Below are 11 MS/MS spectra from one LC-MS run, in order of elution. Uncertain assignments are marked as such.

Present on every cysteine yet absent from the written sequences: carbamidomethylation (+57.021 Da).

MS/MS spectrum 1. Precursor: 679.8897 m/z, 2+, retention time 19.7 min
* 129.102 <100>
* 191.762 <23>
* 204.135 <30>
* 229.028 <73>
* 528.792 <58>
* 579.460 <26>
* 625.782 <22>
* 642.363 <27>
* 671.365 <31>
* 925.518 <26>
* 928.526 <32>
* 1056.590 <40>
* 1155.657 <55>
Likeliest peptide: KERTTIAQQVKG
Confidence: fairly confident
Calculated mass: 1357.7678 Da | Explained intensity: 50% | Stretches of unproven order: K1-Q8
Annotation:
m/z 528.792: b9++
m/z 1155.657: b10+
m/z 1056.590: b9+
m/z 928.526: b8+
m/z 671.365: prec-NH3++
m/z 204.135: y2+
m/z 642.363: b11++

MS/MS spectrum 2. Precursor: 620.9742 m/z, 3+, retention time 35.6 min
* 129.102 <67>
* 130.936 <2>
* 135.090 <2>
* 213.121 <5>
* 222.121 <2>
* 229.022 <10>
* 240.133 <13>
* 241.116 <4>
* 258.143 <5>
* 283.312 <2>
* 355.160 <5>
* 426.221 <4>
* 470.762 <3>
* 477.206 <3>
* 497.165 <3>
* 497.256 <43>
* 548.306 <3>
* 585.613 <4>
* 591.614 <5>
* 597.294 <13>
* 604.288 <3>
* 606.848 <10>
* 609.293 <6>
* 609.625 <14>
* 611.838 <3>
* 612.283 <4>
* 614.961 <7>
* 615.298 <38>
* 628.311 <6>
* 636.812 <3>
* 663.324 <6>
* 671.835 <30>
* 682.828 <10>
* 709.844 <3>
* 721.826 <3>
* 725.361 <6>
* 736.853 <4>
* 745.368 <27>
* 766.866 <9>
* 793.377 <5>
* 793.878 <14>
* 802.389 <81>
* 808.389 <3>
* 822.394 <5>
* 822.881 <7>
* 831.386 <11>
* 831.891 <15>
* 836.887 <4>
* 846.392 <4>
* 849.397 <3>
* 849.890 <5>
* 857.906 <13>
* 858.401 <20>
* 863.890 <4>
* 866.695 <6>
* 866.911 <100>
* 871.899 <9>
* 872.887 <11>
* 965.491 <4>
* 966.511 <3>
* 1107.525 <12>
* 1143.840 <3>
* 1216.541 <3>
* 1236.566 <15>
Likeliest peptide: KENFSCLTRLDHNRA
Confidence: confident
Calculated mass: 1859.9061 Da | Explained intensity: 60% | Stretches of unproven order: L7-R9, H12-N13, R14-A15
Annotation:
m/z 866.911: y14++
m/z 802.389: y13++
m/z 497.256: y4+
m/z 615.298: prec-NH3+++
m/z 671.835: y11++
m/z 745.368: y12++
m/z 858.401: y14-NH3++
m/z 793.878: y13-NH3++
m/z 240.133: b2-H2O+
m/z 857.906: y14-H2O++
m/z 682.828: b11++
m/z 614.961: prec-H2O+++
m/z 628.311: y10++
m/z 725.361: y6+
m/z 663.324: y11-NH3++
m/z 355.160: b3-NH3+
m/z 258.143: b2+
m/z 793.377: y13-H2O++
m/z 965.491: y8-NH3+
m/z 241.116: b2-NH3+
m/z 736.853: y12-NH3++
m/z 612.283: y5+
m/z 548.306: y9++
m/z 808.389: b13++

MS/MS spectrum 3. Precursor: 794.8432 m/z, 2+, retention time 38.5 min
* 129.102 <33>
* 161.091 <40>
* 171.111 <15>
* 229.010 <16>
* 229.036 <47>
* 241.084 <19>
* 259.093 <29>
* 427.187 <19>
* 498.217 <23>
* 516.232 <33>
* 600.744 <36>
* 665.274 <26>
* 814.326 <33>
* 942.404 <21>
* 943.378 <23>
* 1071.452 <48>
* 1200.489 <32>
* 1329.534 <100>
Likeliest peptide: KEEEPEAEEEEVAA
Confidence: fairly confident
Calculated mass: 1587.6788 Da | Explained intensity: 69% | Stretches of unproven order: K1-E4, P5-E8
Annotation:
m/z 1329.534: b11+
m/z 1071.452: b9+
m/z 161.091: y2+
m/z 600.744: b10++
m/z 516.232: b4+
m/z 1200.489: b10+
m/z 259.093: int(EE)
m/z 665.274: b11++
m/z 498.217: b4-H2O+
m/z 942.404: b8+
m/z 241.084: int(EE-H2O)

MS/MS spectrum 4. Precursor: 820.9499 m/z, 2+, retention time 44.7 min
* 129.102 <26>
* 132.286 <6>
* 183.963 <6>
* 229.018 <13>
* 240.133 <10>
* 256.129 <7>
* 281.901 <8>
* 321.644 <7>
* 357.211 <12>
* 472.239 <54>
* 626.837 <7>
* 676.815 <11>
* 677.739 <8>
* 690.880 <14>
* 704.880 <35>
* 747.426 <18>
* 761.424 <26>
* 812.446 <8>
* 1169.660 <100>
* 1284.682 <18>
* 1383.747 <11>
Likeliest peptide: KEVDPQGQRTIGVIT
Confidence: fairly confident
Calculated mass: 1639.8893 Da | Explained intensity: 69% | Stretches of unproven order: K1-E2, P5-I11, G12-V13
Annotation:
m/z 1169.660: y11+
m/z 472.239: b4+
m/z 704.880: b13++
m/z 761.424: b14++
m/z 1284.682: y12+
m/z 357.211: b3+
m/z 1383.747: y13+
m/z 240.133: b2-H2O+
m/z 812.446: prec-NH3++
m/z 626.837: b11++

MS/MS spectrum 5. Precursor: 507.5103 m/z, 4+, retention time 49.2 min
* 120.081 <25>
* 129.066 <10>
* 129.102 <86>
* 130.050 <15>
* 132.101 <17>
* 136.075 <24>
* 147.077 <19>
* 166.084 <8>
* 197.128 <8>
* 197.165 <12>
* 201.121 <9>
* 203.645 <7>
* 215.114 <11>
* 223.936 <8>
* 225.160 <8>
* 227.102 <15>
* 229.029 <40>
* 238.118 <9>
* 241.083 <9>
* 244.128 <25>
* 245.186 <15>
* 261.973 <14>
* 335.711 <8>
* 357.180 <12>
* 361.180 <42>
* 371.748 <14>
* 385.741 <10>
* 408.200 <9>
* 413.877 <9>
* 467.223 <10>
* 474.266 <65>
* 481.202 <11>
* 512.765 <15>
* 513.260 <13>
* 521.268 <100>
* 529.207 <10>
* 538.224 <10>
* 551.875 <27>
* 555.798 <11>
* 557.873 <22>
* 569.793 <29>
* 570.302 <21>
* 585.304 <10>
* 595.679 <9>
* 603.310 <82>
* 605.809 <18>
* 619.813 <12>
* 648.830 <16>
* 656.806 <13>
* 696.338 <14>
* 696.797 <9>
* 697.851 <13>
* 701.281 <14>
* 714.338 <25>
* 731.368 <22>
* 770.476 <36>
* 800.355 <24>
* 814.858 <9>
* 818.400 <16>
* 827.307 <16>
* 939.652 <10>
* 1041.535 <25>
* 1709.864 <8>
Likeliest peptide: KIVYGHLDDPASQEIERG
Confidence: fairly confident
Calculated mass: 2026.0120 Da | Explained intensity: 42% | Stretches of unproven order: K1-D9, E16-G18
Annotation:
m/z 521.268: b9++
m/z 603.310: y5+
m/z 474.266: y4+
m/z 361.180: y3+
m/z 569.793: b10++
m/z 1041.535: b9+
m/z 714.338: y6-NH3+
m/z 136.075: imm. Y
m/z 731.368: y6+
m/z 818.400: y7+
m/z 648.830: b12++
m/z 512.765: b9-NH3++
m/z 656.806: y12-NH3++
m/z 357.180: y6-H2O++
m/z 481.202: int(HLDD)
m/z 215.114: y2-NH3+
m/z 585.304: y5-H2O+
m/z 225.160: b2-NH3+

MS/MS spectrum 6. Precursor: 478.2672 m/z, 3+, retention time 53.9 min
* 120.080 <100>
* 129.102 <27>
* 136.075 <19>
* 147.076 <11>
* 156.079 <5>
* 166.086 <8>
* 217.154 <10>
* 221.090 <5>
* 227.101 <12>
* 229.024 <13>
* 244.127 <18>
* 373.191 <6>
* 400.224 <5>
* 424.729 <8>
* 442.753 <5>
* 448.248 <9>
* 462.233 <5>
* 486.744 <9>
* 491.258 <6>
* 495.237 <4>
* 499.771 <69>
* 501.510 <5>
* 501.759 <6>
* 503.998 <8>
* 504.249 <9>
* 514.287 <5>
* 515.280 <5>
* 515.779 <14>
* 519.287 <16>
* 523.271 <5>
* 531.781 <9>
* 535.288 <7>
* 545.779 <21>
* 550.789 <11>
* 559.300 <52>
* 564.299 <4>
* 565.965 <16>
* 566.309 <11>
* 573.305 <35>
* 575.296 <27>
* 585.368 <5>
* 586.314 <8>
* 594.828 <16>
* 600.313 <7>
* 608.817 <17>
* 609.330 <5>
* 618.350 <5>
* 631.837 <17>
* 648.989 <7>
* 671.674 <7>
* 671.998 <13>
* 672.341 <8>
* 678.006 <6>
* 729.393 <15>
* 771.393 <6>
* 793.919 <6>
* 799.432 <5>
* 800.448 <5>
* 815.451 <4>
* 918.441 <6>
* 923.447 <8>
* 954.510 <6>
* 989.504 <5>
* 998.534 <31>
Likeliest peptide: KVGRTIGDGNFAVV
Confidence: fairly confident
Calculated mass: 1431.7834 Da | Explained intensity: 34% | Stretches of unproven order: K1-G9
Annotation:
m/z 120.080: imm. F
m/z 499.771: b10++
m/z 573.305: b11++
m/z 998.534: b10+
m/z 608.817: b12++
m/z 217.154: y2+
m/z 600.313: b12-NH3++
m/z 491.258: b10-NH3++
m/z 442.753: b9++
m/z 564.299: b11-H2O++

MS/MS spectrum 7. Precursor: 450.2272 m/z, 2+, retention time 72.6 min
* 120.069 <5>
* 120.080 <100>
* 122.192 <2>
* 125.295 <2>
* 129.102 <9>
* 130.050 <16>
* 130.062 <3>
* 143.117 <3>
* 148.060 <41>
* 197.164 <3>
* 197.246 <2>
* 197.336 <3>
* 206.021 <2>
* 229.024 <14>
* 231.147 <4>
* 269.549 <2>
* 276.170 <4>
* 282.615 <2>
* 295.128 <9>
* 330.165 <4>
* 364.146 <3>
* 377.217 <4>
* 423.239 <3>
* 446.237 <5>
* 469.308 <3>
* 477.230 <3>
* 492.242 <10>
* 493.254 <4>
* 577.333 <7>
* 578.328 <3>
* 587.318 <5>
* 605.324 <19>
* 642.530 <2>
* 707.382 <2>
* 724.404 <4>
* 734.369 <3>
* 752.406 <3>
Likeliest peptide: KFTDLFE
Confidence: confident
Calculated mass: 898.4436 Da | Explained intensity: 70% | Stretches of unproven order: K1-F2
Annotation:
m/z 120.080: imm. F
m/z 148.060: y1+
m/z 605.324: b5+
m/z 130.050: y1-H2O+
m/z 492.242: b4+
m/z 295.128: y2+
m/z 577.333: a5+
m/z 587.318: b5-H2O+
m/z 330.165: int(TDL)
m/z 377.217: b3+
m/z 276.170: b2+
m/z 477.230: int(FTDL)

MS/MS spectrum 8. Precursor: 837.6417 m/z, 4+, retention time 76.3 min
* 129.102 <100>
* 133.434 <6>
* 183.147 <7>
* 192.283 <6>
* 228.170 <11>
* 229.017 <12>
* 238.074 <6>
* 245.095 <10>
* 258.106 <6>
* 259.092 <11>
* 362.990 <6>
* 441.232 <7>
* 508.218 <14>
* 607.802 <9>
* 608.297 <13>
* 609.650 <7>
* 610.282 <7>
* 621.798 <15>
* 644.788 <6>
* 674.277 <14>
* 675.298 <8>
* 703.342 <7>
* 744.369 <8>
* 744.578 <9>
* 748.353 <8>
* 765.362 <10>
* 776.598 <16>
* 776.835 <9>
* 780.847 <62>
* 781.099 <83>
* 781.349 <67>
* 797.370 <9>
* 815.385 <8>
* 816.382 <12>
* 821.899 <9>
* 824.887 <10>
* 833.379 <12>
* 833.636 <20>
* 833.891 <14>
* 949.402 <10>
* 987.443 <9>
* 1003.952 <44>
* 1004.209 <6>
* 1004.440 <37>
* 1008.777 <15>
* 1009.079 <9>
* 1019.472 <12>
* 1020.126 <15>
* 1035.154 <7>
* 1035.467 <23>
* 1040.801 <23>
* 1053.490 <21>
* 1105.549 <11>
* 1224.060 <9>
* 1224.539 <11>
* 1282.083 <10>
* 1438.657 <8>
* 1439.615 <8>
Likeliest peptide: KVPM(ox)NTVDFGHVTEEWRDLQSAEKEEQE
Confidence: fairly confident
Calculated mass: 3346.5412 Da | Explained intensity: 26% | Stretches of unproven order: K1-V2, P3-M4, N5-D8, F9-G10, T13-Q20, S21-E28
Annotation:
m/z 1003.952: y16++
m/z 1040.801: y26+++
m/z 1053.490: y17++
m/z 833.636: prec-NH3++++ isotope
m/z 621.798: b11++
m/z 833.891: prec-NH3++++ 2nd isotope
m/z 816.382: y20+++
m/z 833.379: prec-NH3++++
m/z 259.092: y2-NH3+
m/z 1105.549: b10+
m/z 228.170: b2+
m/z 949.402: y8+
m/z 1224.060: y20++
m/z 815.385: y13-H2O++
m/z 748.353: y18+++
m/z 1438.657: y24++
m/z 258.106: y2-H2O+
m/z 644.788: y11-NH3++

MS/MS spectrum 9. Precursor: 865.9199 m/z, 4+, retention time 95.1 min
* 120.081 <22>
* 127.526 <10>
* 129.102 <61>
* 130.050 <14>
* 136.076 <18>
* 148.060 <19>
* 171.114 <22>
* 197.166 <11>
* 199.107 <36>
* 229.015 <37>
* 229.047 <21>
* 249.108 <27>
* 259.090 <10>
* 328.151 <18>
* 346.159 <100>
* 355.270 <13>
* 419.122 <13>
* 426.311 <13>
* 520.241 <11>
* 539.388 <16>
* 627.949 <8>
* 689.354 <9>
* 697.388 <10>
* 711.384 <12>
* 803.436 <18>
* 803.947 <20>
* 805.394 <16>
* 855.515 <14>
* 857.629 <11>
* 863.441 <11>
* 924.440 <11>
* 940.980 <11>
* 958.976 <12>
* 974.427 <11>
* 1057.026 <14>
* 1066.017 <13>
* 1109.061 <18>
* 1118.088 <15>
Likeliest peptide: KLIALSIDSVEDHLAWSKDINAYNCEEPTE
Confidence: fairly confident
Calculated mass: 3459.6504 Da | Explained intensity: 41% | Stretches of unproven order: K1-I3, S6-H13, L14-A15, W16-I20, N21-E27
Annotation:
m/z 346.159: y3+
m/z 249.108: y2+
m/z 148.060: y1+
m/z 136.076: imm. Y
m/z 803.436: b15++
m/z 328.151: y3-H2O+
m/z 539.388: b5+
m/z 1118.088: b20++
m/z 130.050: y1-H2O+
m/z 419.122: int(CEE)
m/z 355.270: b3+
m/z 426.311: b4+
m/z 711.384: b13++

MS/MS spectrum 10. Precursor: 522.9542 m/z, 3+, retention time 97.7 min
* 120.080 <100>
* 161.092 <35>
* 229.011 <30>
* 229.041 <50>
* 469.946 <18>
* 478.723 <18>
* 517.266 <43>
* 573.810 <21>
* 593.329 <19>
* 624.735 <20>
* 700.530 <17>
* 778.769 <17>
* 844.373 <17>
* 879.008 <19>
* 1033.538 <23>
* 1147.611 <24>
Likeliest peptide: KHLVDPIDDLFLAA
Confidence: fairly confident
Calculated mass: 1565.8453 Da | Explained intensity: 51% | Stretches of unproven order: K1-D5, P6-D9, F11-L12
Annotation:
m/z 120.080: imm. F
m/z 517.266: b9++
m/z 161.092: y2+
m/z 1033.538: b9+
m/z 573.810: b10++
m/z 593.329: b5+

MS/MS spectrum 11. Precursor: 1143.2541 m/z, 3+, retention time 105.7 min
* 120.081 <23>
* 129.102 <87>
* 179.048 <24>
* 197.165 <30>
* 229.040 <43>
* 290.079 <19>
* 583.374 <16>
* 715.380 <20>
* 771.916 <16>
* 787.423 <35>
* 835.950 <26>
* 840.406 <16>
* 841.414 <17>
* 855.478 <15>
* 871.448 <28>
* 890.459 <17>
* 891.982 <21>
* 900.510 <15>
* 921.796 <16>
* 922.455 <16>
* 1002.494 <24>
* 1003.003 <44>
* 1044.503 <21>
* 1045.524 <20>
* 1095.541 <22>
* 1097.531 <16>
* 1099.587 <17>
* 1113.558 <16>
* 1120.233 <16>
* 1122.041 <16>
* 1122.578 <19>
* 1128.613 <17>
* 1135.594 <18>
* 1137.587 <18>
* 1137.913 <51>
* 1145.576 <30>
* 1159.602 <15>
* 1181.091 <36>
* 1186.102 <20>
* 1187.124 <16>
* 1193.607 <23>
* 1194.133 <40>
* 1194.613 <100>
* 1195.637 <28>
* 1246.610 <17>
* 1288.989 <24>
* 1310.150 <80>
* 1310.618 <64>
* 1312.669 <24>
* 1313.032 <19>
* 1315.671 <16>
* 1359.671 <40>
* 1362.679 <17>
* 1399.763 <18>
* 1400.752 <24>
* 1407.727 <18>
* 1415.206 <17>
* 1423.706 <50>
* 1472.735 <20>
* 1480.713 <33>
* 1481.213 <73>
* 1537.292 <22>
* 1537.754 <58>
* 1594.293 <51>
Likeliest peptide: KILLDQVEEAVADFDECIRLRPESALAQAQ
Confidence: tentative
Annotation:
m/z 1481.213: y26++ isotope
m/z 1137.913: prec-NH3+++ isotope
m/z 1003.003: y17++ isotope
m/z 1480.713: y26++
m/z 871.448: y15++
m/z 1002.494: y17++
m/z 120.081: imm. F
m/z 1095.541: y19++
m/z 1122.578: b10-NH3+
m/z 1137.587: prec-NH3+++
m/z 1407.727: b13-NH3+
m/z 583.374: b5+

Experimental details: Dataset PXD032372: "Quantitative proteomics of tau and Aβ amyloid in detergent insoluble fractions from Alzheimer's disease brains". The biological source of the sample is Homo sapiens. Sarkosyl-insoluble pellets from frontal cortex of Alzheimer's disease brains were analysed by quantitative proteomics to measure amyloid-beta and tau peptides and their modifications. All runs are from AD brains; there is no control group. Sample details: material: frontal cortex; clinical group: Alzheimer's disease. Enzymatic digestion was performed using Lys-N. Fragmentation by HCD; spectra measured on Orbitrap Eclipse.